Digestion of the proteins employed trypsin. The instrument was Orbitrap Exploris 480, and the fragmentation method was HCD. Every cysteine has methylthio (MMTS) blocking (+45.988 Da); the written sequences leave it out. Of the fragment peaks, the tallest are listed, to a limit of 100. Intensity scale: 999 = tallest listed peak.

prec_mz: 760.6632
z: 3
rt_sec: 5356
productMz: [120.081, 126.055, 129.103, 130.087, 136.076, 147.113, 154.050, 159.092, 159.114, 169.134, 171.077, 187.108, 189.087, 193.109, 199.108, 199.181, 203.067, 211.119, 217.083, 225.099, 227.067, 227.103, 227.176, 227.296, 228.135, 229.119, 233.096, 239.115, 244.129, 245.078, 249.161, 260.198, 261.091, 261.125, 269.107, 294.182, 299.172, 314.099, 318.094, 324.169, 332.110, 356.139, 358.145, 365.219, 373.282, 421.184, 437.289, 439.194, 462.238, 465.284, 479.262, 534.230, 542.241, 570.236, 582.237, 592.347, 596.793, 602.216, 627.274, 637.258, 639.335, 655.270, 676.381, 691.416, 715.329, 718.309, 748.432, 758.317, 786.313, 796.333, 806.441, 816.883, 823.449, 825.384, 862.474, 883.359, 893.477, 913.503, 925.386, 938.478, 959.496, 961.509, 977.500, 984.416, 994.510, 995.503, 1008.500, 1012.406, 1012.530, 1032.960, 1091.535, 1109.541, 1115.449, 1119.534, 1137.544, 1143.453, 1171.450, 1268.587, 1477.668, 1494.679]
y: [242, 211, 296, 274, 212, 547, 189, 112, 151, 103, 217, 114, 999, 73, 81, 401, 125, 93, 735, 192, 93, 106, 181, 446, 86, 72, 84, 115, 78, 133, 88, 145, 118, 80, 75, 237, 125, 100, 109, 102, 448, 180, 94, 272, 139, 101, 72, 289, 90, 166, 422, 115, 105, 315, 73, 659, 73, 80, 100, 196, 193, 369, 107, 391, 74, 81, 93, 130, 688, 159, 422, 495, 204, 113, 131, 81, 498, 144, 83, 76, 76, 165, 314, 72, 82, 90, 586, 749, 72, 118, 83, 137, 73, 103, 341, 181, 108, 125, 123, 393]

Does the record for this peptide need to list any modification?
Negative.

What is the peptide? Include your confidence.
SEDVSHMPEMEDSDVLNAFK - 99%

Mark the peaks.
a2 189.087 | b9 1012.406 | b2 217.083 | b7 786.313 | y5 592.347 | y9 1008.500 | y1 147.113 | y8 893.477 | b3 332.110 | y4 479.262 | y7 806.441 | y13 1494.679 | y6 691.416 | b6 655.270 | y10 1137.544 | y1-H2O 129.103 | int. DVSH 439.194 | y1-NH3 130.087 | y3 365.219 | imm(F) 120.081 | y2 294.182 | b6-H2O 637.258 | int. SH 225.099 | b10 1143.453 | int. SHM 356.139 | int. VS-CO 159.114 | int. ED 245.078 | a7 758.317 | y11 1268.587 | int. LNA 299.172 | int. DS 203.067 | y13-NH3 1477.668 | int. EM 261.091 | int. VS 187.108 | int. DSD 318.094 | int. PE 227.103 | y10-H2O 1119.534 | int. VSH 324.169 | a6 627.274 | b3-H2O 314.099 | int. MPE 358.145 | int. ED-H2O 227.067 | y4-NH3 462.238 | int. LN 228.135 | int. EM-CO 233.096 | int. PE-CO 199.108 | b8 883.359 | int. PEMED 602.216 | int. HM 269.107 | a10 1115.449 | a9 984.416

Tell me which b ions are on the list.
b2, b3, b6, b7, b8, b9 and b10.